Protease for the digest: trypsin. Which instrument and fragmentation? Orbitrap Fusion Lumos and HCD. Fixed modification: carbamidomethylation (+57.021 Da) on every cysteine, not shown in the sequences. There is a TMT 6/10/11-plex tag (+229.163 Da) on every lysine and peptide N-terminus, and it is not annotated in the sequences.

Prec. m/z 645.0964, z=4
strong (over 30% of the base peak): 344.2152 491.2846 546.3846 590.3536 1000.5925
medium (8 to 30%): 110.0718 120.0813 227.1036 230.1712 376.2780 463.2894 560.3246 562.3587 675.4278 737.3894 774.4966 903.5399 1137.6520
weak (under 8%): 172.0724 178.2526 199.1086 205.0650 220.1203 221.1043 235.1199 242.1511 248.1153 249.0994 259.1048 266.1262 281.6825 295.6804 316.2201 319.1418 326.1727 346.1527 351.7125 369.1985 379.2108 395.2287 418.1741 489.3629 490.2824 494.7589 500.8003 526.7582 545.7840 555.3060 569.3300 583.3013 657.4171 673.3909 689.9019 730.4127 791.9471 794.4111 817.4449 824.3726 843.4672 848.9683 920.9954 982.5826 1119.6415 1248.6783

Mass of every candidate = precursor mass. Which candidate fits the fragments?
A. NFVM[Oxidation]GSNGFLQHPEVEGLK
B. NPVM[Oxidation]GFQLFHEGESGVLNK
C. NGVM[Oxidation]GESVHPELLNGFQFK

Answer: A

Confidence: 0.99
Interpreted peaks: 110.0718 is immonium H | 120.0813 is immonium F | 172.0724 is int. NG | 199.1086 is int. PE-CO | 205.0650 is int. M[Oxidation]G | 227.1036 is int. PE | 230.1712 is whole tag | 235.1199 is int. HP | 242.1511 is int. LQ | 259.1048 is int. GSN | 266.1262 is int. QH | 316.2201 is a1 | 319.1418 is int. NGF | 326.1727 is int. PEV | 344.2152 is b1 | 376.2780 is y1 | 379.2108 is int. LQH | 463.2894 is a2 | 489.3629 is y2 | 491.2846 is b2 | 500.8003 is y7(2+) | 546.3846 is y3 | 560.3246 is y8-H2O(2+) | 562.3587 is a3 | 569.3300 is y8(2+) | 590.3536 is b3 | 657.4171 is y4-H2O | 673.3909 is b4-CH4SO | 675.4278 is y4 | 689.9019 is y10(2+) | 730.4127 is b5-CH4SO | 737.3894 is b4 | 774.4966 is y5 | 791.9471 is y12(2+) | 794.4111 is b5 | 817.4449 is b6-CH4SO | 848.9683 is y13(2+) | 903.5399 is y6 | 920.9954 is y15(2+) | 982.5826 is y7-H2O | 1000.5925 is y7 | 1119.6415 is y8-H2O | 1137.6520 is y8 | 1248.6783 is y9-NH3